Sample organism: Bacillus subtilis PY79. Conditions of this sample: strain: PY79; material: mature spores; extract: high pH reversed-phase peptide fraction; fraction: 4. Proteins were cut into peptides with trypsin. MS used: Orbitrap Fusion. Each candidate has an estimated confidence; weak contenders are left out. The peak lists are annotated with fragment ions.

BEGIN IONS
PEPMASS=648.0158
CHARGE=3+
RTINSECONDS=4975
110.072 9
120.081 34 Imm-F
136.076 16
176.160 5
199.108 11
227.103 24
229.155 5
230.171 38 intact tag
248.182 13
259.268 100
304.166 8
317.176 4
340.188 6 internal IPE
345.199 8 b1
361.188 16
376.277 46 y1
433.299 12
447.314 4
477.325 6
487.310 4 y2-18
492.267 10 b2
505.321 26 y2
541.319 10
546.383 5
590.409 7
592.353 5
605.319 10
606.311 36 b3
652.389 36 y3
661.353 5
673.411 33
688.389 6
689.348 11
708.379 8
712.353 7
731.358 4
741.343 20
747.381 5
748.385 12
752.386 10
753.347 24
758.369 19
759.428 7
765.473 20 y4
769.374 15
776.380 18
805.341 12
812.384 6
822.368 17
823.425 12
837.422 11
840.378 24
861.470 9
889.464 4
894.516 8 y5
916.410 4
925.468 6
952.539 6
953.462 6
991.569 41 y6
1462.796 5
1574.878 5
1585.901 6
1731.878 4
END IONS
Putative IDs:
#1 [TMT6plex]-DFNMTIPEIFEK[TMT6plex] (confident, 99%)
Modified residues: a TMT 6/10/11-plex tag on the N-terminus and a TMT 6/10/11-plex tag on K12
Elemental formula: C84[13C]8H142N16[15N]2O25S
Mass error: -3.5 ppm
Explained intensity: 34%
Backbone bonds with an ion: 9 of 11
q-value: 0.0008
Protein: Shikimate kinase (aroK, A0A0D1KXR5)
Organism: Bacillus subtilis
Observed mass: 1941.026 Da
Order not shown by the fragments: M4-I6